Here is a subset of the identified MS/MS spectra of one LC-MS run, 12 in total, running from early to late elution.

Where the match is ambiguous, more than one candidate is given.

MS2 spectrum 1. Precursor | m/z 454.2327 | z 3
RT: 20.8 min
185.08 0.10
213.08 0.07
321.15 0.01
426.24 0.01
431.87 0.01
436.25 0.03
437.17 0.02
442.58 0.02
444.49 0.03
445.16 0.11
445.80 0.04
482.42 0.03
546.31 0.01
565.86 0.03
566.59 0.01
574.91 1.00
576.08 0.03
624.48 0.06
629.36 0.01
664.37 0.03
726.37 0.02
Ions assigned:
  185.08 a2
  213.08 b2
  565.86 y10-H2O^2+
  574.91 y10^2+
  624.48 y11^2+
Proposed sequence: LVGQTTDEEGRR [highly likely, 90%]
Formula: C54H93N19O22; Monoisotopic mass: 1359.6743 Da; Precursor mass error: +1.5 ppm; Measured neutral mass: 1359.676 Da

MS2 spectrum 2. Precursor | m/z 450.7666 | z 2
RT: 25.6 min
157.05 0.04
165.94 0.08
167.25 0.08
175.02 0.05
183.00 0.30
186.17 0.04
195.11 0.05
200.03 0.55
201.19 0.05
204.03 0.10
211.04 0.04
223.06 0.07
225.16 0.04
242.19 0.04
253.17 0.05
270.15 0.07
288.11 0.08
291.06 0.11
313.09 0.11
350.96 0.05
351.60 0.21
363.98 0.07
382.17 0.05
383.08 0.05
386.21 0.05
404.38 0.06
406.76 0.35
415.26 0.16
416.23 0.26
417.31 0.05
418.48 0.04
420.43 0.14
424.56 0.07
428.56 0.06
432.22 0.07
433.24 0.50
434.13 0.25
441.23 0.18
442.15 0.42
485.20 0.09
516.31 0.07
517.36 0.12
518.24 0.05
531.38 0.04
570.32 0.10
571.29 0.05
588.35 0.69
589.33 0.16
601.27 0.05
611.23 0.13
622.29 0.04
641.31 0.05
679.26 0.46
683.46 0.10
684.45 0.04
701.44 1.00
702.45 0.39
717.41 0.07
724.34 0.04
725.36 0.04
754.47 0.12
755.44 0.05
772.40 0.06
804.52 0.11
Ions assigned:
  183.00 b2-NH3
  200.03 b2
  242.19 y2-H2O
  313.09 b3
  415.26 y7^2+
  416.23 y3
  417.31 y3 iso1
  442.15 parent-H2O^2+
  485.20 b5
  531.38 y4
  570.32 y5-H2O
  588.35 y5
  589.33 y5 iso1
  641.31 b6
  683.46 y6-H2O
  701.44 y6
  702.45 y6 iso1
  754.47 b7
  755.44 b7 iso1
Proposed sequence: AQLGDRLK [almost certain, 99%]
Formula: C38H69N13O12; Monoisotopic mass: 899.5189 Da; Precursor mass error: -0.2 ppm; Measured neutral mass: 899.519 Da

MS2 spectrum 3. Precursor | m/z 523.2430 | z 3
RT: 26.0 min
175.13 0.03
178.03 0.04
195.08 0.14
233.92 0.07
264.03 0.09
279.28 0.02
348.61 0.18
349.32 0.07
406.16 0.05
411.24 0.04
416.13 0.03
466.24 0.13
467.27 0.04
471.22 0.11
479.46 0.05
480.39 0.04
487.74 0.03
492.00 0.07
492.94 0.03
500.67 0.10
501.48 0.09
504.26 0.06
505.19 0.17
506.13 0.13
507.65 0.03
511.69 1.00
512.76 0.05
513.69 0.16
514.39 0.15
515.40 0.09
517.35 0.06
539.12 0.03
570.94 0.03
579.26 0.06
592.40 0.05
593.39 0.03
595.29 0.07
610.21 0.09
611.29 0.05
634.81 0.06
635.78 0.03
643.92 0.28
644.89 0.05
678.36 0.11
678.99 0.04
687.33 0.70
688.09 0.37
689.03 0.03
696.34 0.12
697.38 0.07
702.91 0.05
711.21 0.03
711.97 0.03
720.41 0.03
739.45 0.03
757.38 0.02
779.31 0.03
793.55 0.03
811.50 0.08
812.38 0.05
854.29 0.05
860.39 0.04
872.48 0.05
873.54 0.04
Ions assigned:
  195.08 b2
  264.03 b3-H2O
  348.61 y5^2+
  406.16 y6^2+
  411.24 b4
  466.24 y3
  467.27 y3 iso1
  471.22 y7-NH3^2+ or y7-H2O^2+
  539.12 b5
  579.26 y9^2+
  595.29 y4
  610.21 b6
  611.29 b6 iso1
  643.92 y10^2+
  678.36 y5-H2O or y11-H2O^2+
  687.33 y11^2+
  696.34 y5
  697.38 y5 iso1
  757.38 b7
  811.50 y6
  854.29 b8-H2O
Proposed sequence: GHSEQAFDTEYRK [almost certain, 99%]
Formula: C67H98N20O24; Monoisotopic mass: 1566.7063 Da; Precursor mass error: +0.6 ppm; Measured neutral mass: 1566.707 Da

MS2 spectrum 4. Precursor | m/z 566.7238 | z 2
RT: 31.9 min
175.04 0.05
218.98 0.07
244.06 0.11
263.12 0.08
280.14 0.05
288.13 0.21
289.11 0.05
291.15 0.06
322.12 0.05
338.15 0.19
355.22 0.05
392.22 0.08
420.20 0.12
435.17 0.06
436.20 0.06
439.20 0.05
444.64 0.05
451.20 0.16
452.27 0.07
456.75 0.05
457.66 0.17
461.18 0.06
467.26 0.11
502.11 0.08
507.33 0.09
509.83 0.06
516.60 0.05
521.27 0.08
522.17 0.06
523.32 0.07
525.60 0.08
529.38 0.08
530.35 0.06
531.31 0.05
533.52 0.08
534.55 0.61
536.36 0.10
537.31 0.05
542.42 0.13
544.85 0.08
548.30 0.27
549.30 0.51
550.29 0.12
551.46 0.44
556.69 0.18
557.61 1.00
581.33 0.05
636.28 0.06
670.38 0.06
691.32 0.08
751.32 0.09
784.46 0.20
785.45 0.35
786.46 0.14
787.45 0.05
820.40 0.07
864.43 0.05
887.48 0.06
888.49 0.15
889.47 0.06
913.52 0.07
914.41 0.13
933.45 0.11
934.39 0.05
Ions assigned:
  175.04 y1
  218.98 b2
  436.20 y3
  457.66 y7^2+
  507.33 y4
  557.61 parent-H2O^2+
  636.28 y5
  751.32 y6
  914.41 y7
Proposed sequence: MSYDEAM(+15.99)NR [almost certain, 99%]
Formula: C44H69N13O18S2; Monoisotopic mass: 1131.4325 Da; Precursor mass error: +0.5 ppm; Measured neutral mass: 1131.433 Da

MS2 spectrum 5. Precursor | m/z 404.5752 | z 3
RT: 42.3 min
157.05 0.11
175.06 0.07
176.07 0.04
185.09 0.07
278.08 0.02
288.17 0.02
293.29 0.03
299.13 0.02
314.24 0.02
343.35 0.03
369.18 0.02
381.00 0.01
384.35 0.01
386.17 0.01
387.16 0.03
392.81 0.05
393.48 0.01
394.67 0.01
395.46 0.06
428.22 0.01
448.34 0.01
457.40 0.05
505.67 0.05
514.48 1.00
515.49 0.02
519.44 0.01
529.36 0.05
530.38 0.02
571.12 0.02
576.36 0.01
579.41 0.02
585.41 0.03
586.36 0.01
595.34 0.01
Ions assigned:
  157.05 a2 or y1-H2O
  175.06 y1
  185.09 b2
  288.17 y2
  293.29 y5^2+
  314.24 b6^2+
  392.81 y7^2+
  457.40 y8^2+
  514.48 y9^2+
  585.41 y5
  586.36 y5 iso1
Proposed sequence: AINEAKPSLIR [almost certain, 99%]
Formula: C53H94N16O16; Monoisotopic mass: 1210.7034 Da; Precursor mass error: +0.3 ppm; Measured neutral mass: 1210.704 Da

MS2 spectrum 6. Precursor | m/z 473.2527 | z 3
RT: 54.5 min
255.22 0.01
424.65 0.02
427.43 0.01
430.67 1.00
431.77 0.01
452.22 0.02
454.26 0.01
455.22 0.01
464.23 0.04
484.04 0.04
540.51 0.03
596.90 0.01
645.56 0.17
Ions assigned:
  430.67 y11^3+
  452.22 b5
  484.04 y8^2+
  540.51 y9^2+
  645.56 y11^2+
Proposed sequence: GAPLLIEHDEAPR [highly likely, 90%]
Formula: C62H100N18O20; Monoisotopic mass: 1416.7361 Da; Precursor mass error: +0.1 ppm; Measured neutral mass: 1416.736 Da

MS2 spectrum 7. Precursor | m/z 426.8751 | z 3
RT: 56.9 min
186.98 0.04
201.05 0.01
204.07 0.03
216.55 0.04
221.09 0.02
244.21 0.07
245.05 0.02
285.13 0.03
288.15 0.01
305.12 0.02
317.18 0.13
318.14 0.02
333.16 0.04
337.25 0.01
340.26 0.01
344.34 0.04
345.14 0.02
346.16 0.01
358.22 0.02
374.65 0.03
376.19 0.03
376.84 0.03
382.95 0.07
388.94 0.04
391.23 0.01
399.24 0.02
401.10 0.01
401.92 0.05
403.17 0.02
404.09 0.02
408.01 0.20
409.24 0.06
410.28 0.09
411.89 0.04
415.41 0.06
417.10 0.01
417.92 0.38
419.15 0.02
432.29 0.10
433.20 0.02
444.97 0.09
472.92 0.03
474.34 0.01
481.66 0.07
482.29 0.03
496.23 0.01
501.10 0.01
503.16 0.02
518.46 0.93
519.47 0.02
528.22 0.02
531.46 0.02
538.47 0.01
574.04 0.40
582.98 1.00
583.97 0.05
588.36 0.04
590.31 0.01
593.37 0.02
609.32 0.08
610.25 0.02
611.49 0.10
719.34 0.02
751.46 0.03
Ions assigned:
  204.07 y2
  244.21 b3
  317.18 y3
  374.65 b7^2+
  376.19 y7^2+
  408.01 y11^3+
  432.29 y4
  433.20 y4 iso1
  444.97 y8^2+
  518.46 y9^2+
  528.22 b5
  531.46 y5
  574.04 y10-H2O^2+
  582.98 y10^2+
  588.36 y6
  611.49 y11^2+
  751.46 y7
Proposed sequence: GGEFHYGVDIGK [almost certain, 99%]
Formula: C58H83N15O18; Monoisotopic mass: 1277.6041 Da; Precursor mass error: -0.5 ppm; Measured neutral mass: 1277.603 Da

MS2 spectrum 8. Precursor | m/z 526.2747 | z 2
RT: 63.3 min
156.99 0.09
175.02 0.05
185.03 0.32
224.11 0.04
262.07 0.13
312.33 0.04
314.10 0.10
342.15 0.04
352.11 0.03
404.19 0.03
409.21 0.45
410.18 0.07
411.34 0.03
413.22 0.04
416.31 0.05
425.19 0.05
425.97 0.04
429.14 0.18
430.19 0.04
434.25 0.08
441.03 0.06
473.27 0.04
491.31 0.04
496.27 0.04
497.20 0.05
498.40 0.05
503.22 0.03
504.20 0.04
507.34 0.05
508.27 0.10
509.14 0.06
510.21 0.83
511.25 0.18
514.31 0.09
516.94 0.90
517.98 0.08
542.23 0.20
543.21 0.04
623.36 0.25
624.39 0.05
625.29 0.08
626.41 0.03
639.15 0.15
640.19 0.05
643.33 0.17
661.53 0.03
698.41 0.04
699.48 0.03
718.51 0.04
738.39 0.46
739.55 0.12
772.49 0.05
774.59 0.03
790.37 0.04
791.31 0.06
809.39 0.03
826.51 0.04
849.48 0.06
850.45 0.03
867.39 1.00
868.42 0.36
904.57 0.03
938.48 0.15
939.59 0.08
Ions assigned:
  156.99 y1-H2O or a2
  175.02 y1
  185.03 b2
  262.07 y2
  314.10 b3
  409.21 y3
  410.18 y3 iso1
  429.14 b4
  430.19 b4 iso1
  434.25 y7^2+
  510.21 y4
  511.25 y4 iso1
  516.94 parent-H2O^2+
  542.23 b5
  543.21 b5 iso1
  623.36 y5
  624.39 y5 iso1
  625.29 b6-H2O
  626.41 b6-H2O iso1
  643.33 b6
  738.39 y6
  739.55 y6 iso1
  790.37 b7
  867.39 y7
  868.42 y7 iso1
  938.48 y8
  939.59 y8 iso1
Proposed sequence: LAEDLTFSR [almost certain, 99%]
Formula: C46H74N12O16; Monoisotopic mass: 1050.5346 Da; Precursor mass error: +0.3 ppm; Measured neutral mass: 1050.535 Da

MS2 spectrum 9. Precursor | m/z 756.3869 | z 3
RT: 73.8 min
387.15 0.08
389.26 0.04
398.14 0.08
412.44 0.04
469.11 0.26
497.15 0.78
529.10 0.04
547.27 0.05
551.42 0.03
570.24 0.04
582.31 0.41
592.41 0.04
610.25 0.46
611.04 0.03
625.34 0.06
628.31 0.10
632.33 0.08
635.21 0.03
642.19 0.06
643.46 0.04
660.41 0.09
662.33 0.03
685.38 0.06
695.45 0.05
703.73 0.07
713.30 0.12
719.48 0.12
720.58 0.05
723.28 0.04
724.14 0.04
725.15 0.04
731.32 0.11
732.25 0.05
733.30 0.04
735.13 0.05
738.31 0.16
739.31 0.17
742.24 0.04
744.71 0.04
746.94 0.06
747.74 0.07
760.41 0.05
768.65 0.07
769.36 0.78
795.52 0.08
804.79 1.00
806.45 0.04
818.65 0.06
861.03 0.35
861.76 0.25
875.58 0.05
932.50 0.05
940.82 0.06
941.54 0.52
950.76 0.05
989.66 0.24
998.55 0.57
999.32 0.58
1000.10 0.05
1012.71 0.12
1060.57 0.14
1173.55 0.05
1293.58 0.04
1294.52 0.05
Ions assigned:
  387.15 b4
  547.27 b5
  628.31 y12^2+ or b13^2+
  660.41 b6
  713.30 b7-H2O
  731.32 b7
  732.25 b7 iso1
  769.36 y15^2+
  795.52 y16-H2O^2+
  804.79 y16^2+
  818.65 y7
  861.03 y17^2+
  875.58 y8
  989.66 y19-H2O^2+
  998.55 y19^2+
Proposed sequence: TGIDC(+57.02)LAPALGSVHGPYKGEPK [highly likely, 90%]
Formula: C100H159N27O31S; Monoisotopic mass: 2266.1416 Da; Precursor mass error: -1.2 ppm; Measured neutral mass: 2266.139 Da

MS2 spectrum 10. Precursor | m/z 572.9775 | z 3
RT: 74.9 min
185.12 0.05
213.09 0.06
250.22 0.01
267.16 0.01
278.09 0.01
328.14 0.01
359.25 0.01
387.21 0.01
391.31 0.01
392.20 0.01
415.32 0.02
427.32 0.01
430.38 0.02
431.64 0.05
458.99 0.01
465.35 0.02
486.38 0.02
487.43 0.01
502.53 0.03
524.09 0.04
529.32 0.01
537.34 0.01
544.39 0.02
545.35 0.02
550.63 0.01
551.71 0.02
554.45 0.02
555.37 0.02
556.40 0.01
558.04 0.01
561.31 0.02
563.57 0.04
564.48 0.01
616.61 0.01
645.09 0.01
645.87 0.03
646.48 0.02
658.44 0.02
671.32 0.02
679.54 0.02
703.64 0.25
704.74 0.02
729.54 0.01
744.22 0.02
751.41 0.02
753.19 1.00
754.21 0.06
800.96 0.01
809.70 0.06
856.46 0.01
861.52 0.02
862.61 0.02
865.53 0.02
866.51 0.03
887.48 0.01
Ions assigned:
  185.12 a2
  213.09 b2
  502.53 y13^3+
  524.09 y9^2+
  645.87 y11^2+
  703.64 y12^2+
  753.19 y13^2+
  809.70 y14^2+
  861.52 y7
Proposed sequence: VLVDEDGKPYDVVLR [almost certain, 99%]
Formula: C77H125N19O25; Monoisotopic mass: 1715.9094 Da; Precursor mass error: +0.7 ppm; Measured neutral mass: 1715.911 Da

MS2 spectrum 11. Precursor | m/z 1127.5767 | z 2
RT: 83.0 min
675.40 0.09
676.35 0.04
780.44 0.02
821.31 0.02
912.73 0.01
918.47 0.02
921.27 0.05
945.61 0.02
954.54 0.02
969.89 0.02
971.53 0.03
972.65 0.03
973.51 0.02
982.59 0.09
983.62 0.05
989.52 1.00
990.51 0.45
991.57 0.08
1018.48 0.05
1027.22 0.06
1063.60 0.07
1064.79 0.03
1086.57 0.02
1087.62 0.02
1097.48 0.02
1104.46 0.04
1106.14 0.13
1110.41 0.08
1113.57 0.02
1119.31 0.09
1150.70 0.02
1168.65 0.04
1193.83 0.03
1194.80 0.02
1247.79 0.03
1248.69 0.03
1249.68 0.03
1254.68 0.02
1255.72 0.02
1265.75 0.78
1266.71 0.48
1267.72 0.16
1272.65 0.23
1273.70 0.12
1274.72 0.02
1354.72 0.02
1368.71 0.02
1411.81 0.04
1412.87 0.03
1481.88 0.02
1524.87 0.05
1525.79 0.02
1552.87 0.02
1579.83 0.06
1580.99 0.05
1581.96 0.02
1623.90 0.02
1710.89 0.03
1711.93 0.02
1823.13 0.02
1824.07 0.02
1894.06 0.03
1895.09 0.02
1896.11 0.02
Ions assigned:
  675.40 y6
  676.35 y6 iso1
  918.47 y8
  921.27 y17^2+
  971.53 y9-H2O
  982.59 b9
  983.62 b9 iso1
  989.52 y9
  990.51 y9 iso1
  1086.57 y10-H2O
  1087.62 y10-H2O iso1
  1104.46 y10
  1119.31 parent-NH3^2+
  1150.70 b11
  1247.79 b12-H2O
  1254.68 y12-H2O
  1255.72 y12-H2O iso1
  1265.75 b12
  1266.71 b12 iso1
  1272.65 y12
  1273.70 y12 iso1
  1524.87 y14-NH3
  1525.79 y14-NH3 iso1
  1579.83 b15
  1580.99 b15 iso1
  1623.90 y15-NH3
  1710.89 y16-NH3
  1711.93 y16-NH3 iso1
  1824.07 y17-NH3
  1894.06 b19
  1895.09 b19 iso1
Proposed sequence: AMPNLSVIRPADANETAAAWR [highly likely, 90%]
Formula: C97H156N30O30S; Monoisotopic mass: 2253.1324 Da; Precursor mass error: +2.8 ppm; Measured neutral mass: 2253.139 Da

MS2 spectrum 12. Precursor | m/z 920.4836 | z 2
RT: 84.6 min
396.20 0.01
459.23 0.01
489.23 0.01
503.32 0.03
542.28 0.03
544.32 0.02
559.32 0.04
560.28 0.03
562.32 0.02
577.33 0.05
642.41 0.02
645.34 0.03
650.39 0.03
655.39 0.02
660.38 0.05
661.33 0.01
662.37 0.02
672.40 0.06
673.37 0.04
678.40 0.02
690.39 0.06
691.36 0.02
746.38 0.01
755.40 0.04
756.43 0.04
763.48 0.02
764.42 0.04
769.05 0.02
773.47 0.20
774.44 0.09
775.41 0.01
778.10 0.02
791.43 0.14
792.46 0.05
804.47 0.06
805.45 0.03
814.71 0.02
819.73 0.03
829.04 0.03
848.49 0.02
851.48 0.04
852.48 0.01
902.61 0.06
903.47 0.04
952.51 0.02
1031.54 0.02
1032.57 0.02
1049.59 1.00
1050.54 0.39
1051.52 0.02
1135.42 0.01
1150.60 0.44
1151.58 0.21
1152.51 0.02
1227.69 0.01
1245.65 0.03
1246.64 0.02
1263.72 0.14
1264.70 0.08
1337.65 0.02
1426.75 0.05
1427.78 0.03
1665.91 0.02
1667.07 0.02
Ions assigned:
  396.20 b4-H2O
  503.32 y4
  559.32 b5-H2O
  577.33 b5
  650.39 y5
  672.40 b6-H2O
  690.39 b6
  691.36 b6 iso1
  764.42 y6
  769.05 y13-H2O^2+
  773.47 b7-H2O
  791.43 b7
  792.46 b7 iso1
  851.48 y7
  852.48 y7 iso1
  1031.54 y9-H2O
  1049.59 y9
  1050.54 y9 iso1
  1150.60 y10
  1151.58 y10 iso1
  1245.65 y11-H2O
  1263.72 y11
  1264.70 y11 iso1
  1337.65 b12
  1426.75 y12
  1427.78 y12 iso1
  1665.91 b15
  1667.07 b15 iso1
Proposed sequence: ALTQYLTPTSNFSQLR [almost certain, 99%]
Formula: C82H130N22O26; Monoisotopic mass: 1838.9527 Da; Precursor mass error: -0.0 ppm; Measured neutral mass: 1838.953 Da

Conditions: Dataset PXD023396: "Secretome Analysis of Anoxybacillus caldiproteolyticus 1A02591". Taxon: Thermaerobacillus caldiproteolyticus. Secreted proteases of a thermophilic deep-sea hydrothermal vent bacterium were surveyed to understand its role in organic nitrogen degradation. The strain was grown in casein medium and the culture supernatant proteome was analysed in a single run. Conditions of this sample: strain: 1A02591; material: culture supernatant (secretome); medium: casein medium (0.3% casein, 0.2% yeast extract, artificial seawater, pH 7.5); time: 12 h growth at 55°C; extract: TCA/acetone precipitated proteins, trypsin digest; genome: JAEILW000000000. Protein cleavage by trypsin. Spectra from LTQ Orbitrap Elite, fragmentation method CID. Low-resolution MS/MS; allow 0.5 m/z on fragment masses.